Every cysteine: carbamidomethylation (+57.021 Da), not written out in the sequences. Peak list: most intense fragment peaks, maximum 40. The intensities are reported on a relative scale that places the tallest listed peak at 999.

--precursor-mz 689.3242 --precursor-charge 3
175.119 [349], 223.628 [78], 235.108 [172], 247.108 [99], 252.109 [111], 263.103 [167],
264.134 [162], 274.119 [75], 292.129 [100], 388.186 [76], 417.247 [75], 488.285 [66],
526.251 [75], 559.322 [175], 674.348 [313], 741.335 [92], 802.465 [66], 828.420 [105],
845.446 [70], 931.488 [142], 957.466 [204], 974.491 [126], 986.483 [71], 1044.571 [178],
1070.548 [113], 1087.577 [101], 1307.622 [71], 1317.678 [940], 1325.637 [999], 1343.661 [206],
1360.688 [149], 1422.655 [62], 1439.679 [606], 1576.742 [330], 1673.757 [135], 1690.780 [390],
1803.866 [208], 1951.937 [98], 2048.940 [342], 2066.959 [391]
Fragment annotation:
175.119,y1
223.628,y3++
986.483,y8
1325.637,y11
1439.679,y12
1576.742,y13
1690.780,y14
1803.866,y15
263.103,b2
741.335,b6
1307.622,y11-H2O
1422.655,y12-NH3
1673.757,y14-NH3
235.108,a2
252.109,internal NH
Possible sequences:
* DFLNHNPQNPAWADRDR, probability 99%
Elemental formula: C89H128N30O28
Monoisotopic mass: 2064.9514 Da
Precursor error: -0.3 ppm
Share of listed intensity explained: 46%
Bond coverage: 8 of 16

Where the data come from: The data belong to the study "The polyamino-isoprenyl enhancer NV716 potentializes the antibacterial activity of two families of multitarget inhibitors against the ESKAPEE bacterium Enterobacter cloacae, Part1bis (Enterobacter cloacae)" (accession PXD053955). Sample species: Enterobacter cloacae. Recorded for this sample: strain: ATCC 23355; material: cell lysate; extract: streptavidin enrichment of click-labelled proteins. For digestion, trypsin was used. Source instrument: Q Exactive Plus. Fragment m/z values are singly charged equivalents where a charge could be assigned, and as recorded otherwise.